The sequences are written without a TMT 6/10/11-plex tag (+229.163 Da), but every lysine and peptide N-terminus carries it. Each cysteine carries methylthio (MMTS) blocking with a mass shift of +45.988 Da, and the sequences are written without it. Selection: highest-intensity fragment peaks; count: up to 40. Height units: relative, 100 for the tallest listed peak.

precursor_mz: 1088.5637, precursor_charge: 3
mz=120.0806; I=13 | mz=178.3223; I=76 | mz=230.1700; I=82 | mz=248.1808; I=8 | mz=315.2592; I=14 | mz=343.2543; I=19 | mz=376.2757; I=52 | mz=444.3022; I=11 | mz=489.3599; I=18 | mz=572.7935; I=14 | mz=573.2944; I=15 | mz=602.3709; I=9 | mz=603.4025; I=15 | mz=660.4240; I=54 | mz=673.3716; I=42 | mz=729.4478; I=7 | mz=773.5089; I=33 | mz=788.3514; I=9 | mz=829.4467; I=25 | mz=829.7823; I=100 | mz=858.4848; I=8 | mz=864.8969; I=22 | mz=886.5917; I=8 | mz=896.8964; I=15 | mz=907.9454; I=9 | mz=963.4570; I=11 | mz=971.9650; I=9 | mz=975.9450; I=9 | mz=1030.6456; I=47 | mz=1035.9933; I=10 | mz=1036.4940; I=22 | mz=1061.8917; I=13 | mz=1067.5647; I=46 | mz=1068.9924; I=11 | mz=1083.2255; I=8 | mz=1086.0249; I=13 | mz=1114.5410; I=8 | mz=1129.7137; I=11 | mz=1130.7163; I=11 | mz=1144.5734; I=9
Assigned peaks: 376.2757: y1 +K | 489.3599: y2 +L | 603.4025: y3 +N | 660.4240: y4 +G | 773.5089: y5 +L | 886.5917: y6 +I | 1030.6456: y8 +GS | 1129.7137: y9 +V | 343.2543: b1 +I | 444.3022: b2 +T | 673.3716: b4 +ND | 1144.5734: b8 | 572.7935: b8++ | 896.8964: b13++ | 315.2592: a1 | 230.1700: whole tag | 573.2944: b8++ 13C | 1130.7163: y9 13C
Best hit: ITNDAREDEM(+15.99)EENLTQVGSILGNLK [99%]
Molecular formula: C131[13C]8H233N35[15N]2O50S
Calculated mass: 3262.6757 Da
Precursor error: -2.0 ppm
Matched intensity: 51%
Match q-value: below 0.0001

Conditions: In terms of species, the sample is from Mus musculus. Conditions of this sample: strain: C57BL/6J; material: quadriceps muscle; extract: TiO2 phosphopeptide enrichment (acetyl-lysine flow-through); sex: male; mixed groups: young, aged, aged + Corylin, pooled reference. enzyme=trypsin. The peptides were measured on Orbitrap Fusion Lumos.